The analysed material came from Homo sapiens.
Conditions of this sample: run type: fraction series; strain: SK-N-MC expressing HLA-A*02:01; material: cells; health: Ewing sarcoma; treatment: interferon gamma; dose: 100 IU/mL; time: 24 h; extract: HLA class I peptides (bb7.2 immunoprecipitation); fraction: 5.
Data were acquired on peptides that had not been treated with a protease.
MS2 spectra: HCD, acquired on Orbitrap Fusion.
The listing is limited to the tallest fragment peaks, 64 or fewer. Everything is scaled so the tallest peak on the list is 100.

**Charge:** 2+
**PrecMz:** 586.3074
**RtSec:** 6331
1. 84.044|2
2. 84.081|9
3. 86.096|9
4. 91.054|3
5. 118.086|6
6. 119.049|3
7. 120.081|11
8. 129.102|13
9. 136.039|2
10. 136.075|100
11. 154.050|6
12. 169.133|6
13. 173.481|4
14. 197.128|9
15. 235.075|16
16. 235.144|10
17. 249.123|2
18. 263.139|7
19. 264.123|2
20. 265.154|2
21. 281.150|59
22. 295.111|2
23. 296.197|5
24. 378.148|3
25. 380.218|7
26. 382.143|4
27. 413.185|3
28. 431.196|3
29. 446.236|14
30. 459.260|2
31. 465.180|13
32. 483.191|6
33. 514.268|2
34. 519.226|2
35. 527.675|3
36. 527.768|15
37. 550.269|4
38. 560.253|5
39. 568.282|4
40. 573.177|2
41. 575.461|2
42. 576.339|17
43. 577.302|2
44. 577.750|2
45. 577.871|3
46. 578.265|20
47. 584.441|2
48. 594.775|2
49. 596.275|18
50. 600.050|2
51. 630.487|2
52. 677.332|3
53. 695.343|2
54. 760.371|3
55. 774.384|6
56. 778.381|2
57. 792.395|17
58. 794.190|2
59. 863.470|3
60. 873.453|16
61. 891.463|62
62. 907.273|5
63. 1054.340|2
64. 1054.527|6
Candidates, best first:
1. SM[Oxidation]FTLPVVYV	very high, 99%
PTMs: oxidation on M2; Elemental formula: C56H86N10O15S; Share of listed intensity explained: 75%; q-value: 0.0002; Order taken from the database: S1-M2, P6-V7
Peak assignments:
| m/z | ion |
|---|---|
| 86.096 | imm(L/I) |
| 118.086 | y1 |
| 120.081 | imm(F) |
| 136.075 | imm(Y) |
| 169.133 | int(PV-CO) |
| 197.128 | int(PV) |
| 235.075 | b2 |
| 249.123 | int(FT) |
| 263.139 | y2-H2O |
| 281.150 | y2 |
| 295.111 | int(M[Oxidation]F) |
| 296.197 | int(PVV) |
| 380.218 | y3 |
| 382.143 | b3 |
| 459.260 | int(FTLP) |
| 465.180 | b4-H2O |
| 483.191 | b4 |
| 568.282 | a5 |
| 576.339 | y5 |
| 577.302 | precursor-H2O++ |
| 578.265 | b5-H2O |
| 596.275 | b5 |
| 774.384 | b7-H2O |
| 792.395 | b7 |
| 863.470 | a8 |
| 873.453 | b8-H2O |
| 891.463 | b8 |
| 1054.527 | b9 |